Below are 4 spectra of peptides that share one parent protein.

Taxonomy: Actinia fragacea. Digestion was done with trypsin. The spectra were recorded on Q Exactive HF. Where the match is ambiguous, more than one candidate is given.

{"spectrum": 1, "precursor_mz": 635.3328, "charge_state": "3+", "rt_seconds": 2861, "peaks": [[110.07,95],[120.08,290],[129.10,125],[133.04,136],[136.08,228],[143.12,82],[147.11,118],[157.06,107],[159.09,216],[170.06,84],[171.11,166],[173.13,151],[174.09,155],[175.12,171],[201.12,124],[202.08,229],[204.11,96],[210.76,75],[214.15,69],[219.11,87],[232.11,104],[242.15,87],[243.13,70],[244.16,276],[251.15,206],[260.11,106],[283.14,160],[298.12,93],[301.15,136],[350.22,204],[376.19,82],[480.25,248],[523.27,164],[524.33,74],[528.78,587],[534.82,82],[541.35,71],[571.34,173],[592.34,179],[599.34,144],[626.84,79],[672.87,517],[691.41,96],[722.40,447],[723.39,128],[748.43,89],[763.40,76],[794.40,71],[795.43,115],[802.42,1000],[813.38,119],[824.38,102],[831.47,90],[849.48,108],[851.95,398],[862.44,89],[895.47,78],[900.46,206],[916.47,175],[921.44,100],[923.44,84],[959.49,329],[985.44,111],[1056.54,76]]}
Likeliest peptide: NSVC(cam)VFEQNTAIPLRR
Estimated confidence: 0.99
Peak identities:
immonium F: 120.08
immonium C(cam): 133.04
a2: 174.09
y1: 175.12
b2: 202.08
b3-H2O: 283.14
b3: 301.15
internal VFE: 376.19
y4-NH3: 524.33
y9++: 534.82
y4: 541.35
y10++: 599.34
y11++: 672.87
y12++: 722.40
y13++: 802.42
y14++: 851.95
y15++: 895.47
Likely co-fragmented peptide: LHVIEVGTPPTGNQAFPK [z=3] - y1 147.11, y2 244.16, b2 251.15, b3 350.22, b5 592.34, b6 691.41, b7 748.43, b8 849.48, y8 862.44, y9 959.49, y10 1056.54

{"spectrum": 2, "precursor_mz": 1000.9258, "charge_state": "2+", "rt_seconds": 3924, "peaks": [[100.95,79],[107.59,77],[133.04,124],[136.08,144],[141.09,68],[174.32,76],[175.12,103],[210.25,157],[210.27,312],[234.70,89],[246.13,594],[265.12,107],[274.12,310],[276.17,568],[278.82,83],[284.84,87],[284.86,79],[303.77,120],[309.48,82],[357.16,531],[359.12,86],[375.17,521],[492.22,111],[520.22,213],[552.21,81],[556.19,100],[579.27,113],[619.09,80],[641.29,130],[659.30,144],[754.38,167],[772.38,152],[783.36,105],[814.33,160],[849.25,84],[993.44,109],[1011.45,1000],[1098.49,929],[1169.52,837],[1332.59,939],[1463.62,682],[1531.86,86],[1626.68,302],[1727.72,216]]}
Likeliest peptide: C(cam)LTYMYASPMGFTSDTR
Estimated confidence: 0.90
Peak identities:
a1: 133.04
immonium Y: 136.08
y1: 175.12
a2: 246.13
internal TY: 265.12
b2: 274.12
y2: 276.17
b3-H2O: 357.16
b3: 375.17
b4-H2O: 520.22
y5: 579.27
y7: 783.36
b6-H2O: 814.33
y9-H2O: 993.44
y9: 1011.45
y10: 1098.49
y11: 1169.52
y12: 1332.59
y13: 1463.62
y14: 1626.68
y15: 1727.72

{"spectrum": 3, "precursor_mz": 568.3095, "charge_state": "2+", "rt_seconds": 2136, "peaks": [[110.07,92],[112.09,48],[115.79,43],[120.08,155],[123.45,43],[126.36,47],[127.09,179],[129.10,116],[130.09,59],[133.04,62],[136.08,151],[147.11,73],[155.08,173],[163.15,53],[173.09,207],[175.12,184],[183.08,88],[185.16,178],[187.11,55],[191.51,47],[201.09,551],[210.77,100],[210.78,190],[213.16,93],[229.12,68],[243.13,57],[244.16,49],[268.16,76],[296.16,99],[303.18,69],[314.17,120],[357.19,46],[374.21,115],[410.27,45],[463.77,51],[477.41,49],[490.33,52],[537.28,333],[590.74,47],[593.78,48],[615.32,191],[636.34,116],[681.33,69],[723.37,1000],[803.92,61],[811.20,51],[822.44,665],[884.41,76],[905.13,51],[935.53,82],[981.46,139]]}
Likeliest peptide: EAIVSVYAGAR
Estimated confidence: 0.99
Peak identities:
immonium R-NH3: 112.09
immonium Y: 136.08
a2: 173.09
y1: 175.12
b2-H2O: 183.08
internal IV-CO: 185.16
internal VS: 187.11
b2: 201.09
internal IV: 213.16
b3-H2O: 296.16
y3: 303.18
b3: 314.17
y4-NH3: 357.19
y4: 374.21
y5: 537.28
y6: 636.34
y7: 723.37
y8: 822.44
y9: 935.53

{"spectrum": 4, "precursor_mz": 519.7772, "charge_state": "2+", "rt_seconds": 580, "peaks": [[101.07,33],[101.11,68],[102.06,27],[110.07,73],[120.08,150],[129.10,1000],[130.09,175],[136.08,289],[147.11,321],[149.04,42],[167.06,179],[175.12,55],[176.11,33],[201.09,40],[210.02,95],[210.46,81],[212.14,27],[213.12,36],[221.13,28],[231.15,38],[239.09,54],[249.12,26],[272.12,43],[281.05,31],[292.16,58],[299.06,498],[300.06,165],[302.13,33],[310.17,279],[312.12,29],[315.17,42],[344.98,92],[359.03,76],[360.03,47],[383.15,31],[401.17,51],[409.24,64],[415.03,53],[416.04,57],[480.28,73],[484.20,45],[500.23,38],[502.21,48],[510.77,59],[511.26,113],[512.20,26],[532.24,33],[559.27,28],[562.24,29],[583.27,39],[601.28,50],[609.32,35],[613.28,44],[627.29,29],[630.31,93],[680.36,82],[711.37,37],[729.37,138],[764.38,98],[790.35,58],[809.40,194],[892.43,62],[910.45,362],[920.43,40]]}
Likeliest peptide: KTEAEAVYK
Estimated confidence: 0.99
Peak identities:
a1: 101.11
immonium E: 102.06
y1-H2O: 129.10
y1-NH3: 130.09
immonium Y: 136.08
y1: 147.11
internal EA: 201.09
b2-H2O: 212.14
b2-NH3: 213.12
internal AEA: 272.12
y2-H2O: 292.16
internal TEA: 302.13
y2: 310.17
internal EAEA: 401.17
y3: 409.24
y4: 480.28
precursor-H2O++: 510.77
precursor-NH3++: 511.26
b5: 559.27
y5: 609.32
b6-NH3: 613.28
b6: 630.31
y6: 680.36
b7-H2O: 711.37
b7: 729.37
y7: 809.40
b8: 892.43
y8: 910.45

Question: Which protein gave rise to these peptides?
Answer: Amine oxidase (LOC116308551, A0A6P8J5B0, Actinia tenebrosa).

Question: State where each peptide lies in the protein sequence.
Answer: EAIVSVYAGAR (150-160), CLTYMYASPMGFTSDTR (240-256), NSVCVFEQNTAIPLRR (464-479), KTEAEAVYK (610-618).

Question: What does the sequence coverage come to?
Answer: Together they cover 53 out of 801 residues (7%).